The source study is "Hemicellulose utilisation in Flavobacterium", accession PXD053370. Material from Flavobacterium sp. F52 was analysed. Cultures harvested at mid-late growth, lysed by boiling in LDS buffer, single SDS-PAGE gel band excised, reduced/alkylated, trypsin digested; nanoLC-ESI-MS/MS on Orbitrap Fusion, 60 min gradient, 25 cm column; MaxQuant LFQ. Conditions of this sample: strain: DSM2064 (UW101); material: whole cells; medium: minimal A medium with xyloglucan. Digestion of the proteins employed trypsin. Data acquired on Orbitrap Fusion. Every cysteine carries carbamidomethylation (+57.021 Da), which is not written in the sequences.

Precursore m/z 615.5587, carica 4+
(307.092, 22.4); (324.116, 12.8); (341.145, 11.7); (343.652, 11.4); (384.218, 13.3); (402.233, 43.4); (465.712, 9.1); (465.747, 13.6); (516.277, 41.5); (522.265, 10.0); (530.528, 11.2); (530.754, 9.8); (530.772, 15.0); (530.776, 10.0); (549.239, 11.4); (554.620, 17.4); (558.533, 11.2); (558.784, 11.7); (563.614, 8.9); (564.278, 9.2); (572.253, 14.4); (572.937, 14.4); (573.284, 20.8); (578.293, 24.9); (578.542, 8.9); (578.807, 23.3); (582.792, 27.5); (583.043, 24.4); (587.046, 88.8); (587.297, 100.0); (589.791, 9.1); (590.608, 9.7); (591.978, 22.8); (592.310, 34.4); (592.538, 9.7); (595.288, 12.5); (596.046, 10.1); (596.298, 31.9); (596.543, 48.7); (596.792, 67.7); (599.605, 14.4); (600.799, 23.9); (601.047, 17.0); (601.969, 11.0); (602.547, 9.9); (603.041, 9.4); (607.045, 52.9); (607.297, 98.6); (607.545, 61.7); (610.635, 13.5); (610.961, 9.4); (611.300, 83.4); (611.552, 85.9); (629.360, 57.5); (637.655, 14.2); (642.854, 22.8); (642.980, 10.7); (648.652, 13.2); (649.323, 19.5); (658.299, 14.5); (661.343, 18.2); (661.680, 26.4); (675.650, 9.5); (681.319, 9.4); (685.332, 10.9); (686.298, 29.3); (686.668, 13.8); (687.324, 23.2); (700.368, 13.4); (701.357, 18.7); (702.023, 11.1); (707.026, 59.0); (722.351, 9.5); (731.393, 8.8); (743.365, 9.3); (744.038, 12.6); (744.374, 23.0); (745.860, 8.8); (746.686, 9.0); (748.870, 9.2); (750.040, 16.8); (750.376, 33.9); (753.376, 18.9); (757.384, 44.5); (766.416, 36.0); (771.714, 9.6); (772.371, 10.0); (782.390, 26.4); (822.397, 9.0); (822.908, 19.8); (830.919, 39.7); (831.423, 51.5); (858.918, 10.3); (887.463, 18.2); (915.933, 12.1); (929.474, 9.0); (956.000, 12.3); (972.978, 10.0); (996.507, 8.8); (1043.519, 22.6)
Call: NPEHAHLFNDKINYHINPTGK 99%
Formula: C110H163N33O32
Precursor mass error: -3.5 ppm
Bond coverage: 18 of 20
Protein match: S-adenosylmethionine synthase (metK, A0AAC9GIJ6)
Position in protein: 220-240
Order taken from the database: P18-G20
Peak labels:
324.12: b_3-NH3
341.15: b_3
343.65: b_6++
384.22: y_4-H2O
402.23: y_4
516.28: y_5
522.27: y_9++
530.75: b_9++
549.24: b_5
572.25: internal PEHAH
578.81: y_10++
587.05: y_20++++
587.30: y_20++++ isotope
591.98: y_15+++
592.31: y_15+++ isotope
610.96: b_15+++
611.30: p-NH3++++
611.55: p-NH3++++ isotope
629.36: y_6
642.85: y_11++
648.65: b_16+++
658.30: a_6
661.34: y_17+++
661.68: y_17+++ isotope
686.30: b_6
686.67: b_17+++
700.37: y_12++
707.03: y_18+++
748.87: y_13-NH3++
750.04: y_19+++
750.38: y_19+++ isotope
757.38: y_13++
766.42: y_7
771.71: b_20+++
782.39: y_20+++
830.92: y_14++
831.42: y_14++ isotope
887.46: y_15++
915.93: b_15++
929.47: y_8
956.00: y_16++
1043.52: y_9